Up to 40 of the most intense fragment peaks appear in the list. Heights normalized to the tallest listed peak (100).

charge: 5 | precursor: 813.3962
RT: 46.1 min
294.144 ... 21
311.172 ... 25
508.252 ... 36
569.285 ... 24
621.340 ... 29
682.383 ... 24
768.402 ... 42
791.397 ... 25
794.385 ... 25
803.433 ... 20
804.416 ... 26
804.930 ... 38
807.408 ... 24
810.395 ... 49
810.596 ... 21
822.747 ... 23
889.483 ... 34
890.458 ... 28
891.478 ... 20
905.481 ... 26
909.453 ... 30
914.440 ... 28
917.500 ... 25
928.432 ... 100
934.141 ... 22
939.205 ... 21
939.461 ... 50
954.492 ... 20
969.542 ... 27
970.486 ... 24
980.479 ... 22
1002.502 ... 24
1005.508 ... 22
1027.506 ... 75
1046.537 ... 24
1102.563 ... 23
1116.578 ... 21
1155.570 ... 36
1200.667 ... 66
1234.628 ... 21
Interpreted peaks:
y4	508.252
y5 +L	621.340
y6 +F	768.402
y7 +C(cam)	928.432
y8 +V	1027.506
y9 +Q	1155.570
y18^2+	1102.563
y20^3+ +DF	822.747
b3 +NPV	311.172
b8	905.481
y9-H2O^2+	569.285
b3-NH3	294.144
Suggested sequence: NPVTHLKDPDM(ox)FWDFITLRPETTHQVC(cam)FLFADR 90%
Modifications: oxidation on M11 and carbamidomethylation on C27; Elemental formula: C185H272N48O52S2; Theoretical neutral mass: 4061.9557 Da; Share of listed intensity explained: 37%; Precursor neutral mass: 4061.945 Da; Order not shown by the fragments: N1-V3, T4-D8, P9-W13, D14-F15, I16-H24, F30-R33

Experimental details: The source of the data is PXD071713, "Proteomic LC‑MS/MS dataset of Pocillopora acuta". Species of origin: Pocillopora acuta. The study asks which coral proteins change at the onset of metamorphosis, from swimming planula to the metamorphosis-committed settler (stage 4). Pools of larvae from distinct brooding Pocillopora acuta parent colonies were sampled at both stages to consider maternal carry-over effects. The sample: material: whole larvae (pool of 10); time: stage 4 settler. Cleaved with trypsin. Instrument = Q Exactive HF; fragmentation = HCD.